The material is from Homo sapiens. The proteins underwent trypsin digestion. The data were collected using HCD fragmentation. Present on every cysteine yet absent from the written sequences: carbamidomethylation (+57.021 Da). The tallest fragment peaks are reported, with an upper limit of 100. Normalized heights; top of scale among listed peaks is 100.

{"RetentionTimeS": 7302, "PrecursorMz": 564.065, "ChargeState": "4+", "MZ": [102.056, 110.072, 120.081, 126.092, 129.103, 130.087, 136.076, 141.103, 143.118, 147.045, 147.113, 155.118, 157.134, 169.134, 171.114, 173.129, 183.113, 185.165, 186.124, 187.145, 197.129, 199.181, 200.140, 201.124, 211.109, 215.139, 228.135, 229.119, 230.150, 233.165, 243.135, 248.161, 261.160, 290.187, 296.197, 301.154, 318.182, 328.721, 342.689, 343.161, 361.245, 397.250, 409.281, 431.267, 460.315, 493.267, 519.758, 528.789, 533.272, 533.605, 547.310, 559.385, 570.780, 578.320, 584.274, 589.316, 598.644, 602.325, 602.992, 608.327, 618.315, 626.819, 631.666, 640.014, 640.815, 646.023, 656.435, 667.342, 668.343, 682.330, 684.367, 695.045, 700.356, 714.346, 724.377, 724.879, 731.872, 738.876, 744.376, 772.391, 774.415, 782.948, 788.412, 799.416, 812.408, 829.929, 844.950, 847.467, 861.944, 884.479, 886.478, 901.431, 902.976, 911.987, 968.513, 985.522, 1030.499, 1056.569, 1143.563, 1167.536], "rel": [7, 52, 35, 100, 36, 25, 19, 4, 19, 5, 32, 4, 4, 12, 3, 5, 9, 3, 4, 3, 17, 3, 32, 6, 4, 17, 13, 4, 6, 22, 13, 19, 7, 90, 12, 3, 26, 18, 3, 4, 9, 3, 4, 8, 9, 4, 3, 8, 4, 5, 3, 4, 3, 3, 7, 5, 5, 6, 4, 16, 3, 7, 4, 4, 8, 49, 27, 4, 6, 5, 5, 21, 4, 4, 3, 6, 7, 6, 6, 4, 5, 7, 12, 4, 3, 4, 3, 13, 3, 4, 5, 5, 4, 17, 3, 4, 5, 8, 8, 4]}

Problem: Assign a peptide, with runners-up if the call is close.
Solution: [+42.0106]-KFLEEATRVSQEHPVVLTK (98%)

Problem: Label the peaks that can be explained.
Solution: {"a2": 290.19, "Imm-H": 110.07, "y17^3+": 646.02, "y1-H2O": 129.10, "Imm-F": 120.08, "y1": 147.11, "y6": 656.44, "b2": 318.18, "y1-NH3": 130.09, "internal FL-CO": 233.17, "y18^3+": 695.05, "a1": 143.12, "y2": 248.16, "y6^2+": 328.72, "y16^2+": 911.99, "internal PV": 197.13, "internal LT": 215.14, "y16^3+": 608.33, "y15^2+": 847.47, "internal LE": 243.14, "internal PV-CO": 169.13, "internal PVV": 296.20, "y3": 361.25, "y4": 460.32, "b3": 431.27, "internal FL": 261.16, "Imm-E": 102.06, "y14^2+": 782.95, "b10^2+": 602.33, "y2-H2O": 230.15, "b13^3+ M+1": 533.61, "b15^3+": 598.64, "y5": 559.39, "y16-H2O^2+": 902.98, "b16^3+": 631.67, "b13^3+": 533.27, "internal PVVL": 409.28, "y7^2+": 397.25, "b2-NH3": 301.15, "b1": 171.11, "internal LT-CO": 187.15}

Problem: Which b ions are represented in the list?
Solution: b1, b2, b3, b10, b13, b15 and b16.

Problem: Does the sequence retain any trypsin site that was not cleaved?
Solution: 2, on the C-terminal side of K1 and R8.